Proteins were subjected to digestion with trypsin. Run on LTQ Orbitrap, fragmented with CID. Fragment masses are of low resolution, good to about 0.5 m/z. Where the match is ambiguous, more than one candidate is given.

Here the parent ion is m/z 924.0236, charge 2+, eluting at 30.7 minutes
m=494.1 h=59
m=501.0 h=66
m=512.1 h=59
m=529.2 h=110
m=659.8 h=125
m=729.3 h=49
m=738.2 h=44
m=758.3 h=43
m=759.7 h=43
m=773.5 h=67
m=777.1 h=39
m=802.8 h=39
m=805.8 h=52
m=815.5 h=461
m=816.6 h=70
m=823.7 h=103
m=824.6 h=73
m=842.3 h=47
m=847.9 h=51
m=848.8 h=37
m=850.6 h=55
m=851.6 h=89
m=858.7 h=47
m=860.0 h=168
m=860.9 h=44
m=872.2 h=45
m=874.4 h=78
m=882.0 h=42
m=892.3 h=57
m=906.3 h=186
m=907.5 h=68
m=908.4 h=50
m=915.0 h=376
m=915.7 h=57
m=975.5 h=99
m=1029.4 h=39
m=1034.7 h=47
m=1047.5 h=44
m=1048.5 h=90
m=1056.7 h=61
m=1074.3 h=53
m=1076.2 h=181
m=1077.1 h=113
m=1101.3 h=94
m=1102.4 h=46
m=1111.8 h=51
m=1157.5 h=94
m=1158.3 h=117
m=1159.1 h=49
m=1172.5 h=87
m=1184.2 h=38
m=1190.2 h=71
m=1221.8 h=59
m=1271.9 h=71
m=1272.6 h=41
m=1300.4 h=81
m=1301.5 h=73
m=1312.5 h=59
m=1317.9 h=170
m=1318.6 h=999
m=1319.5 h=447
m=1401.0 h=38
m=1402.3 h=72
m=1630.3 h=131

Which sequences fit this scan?
SLTNIPFVTGKKDLDAK (very strong, 99%)

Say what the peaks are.
512.1 [b5-NH3] | 529.2 [b5] | 659.8 [y12++] | 815.5 [b15++] | 823.7 [y15++] | 874.4 [y8] | 915.0 [precursor-H2O++] | 975.5 [y9] | 1158.3 [b11] | 1318.6 [y12] | 1319.5 [y12 isotope]

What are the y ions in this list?
y8, y9, y12 and y15.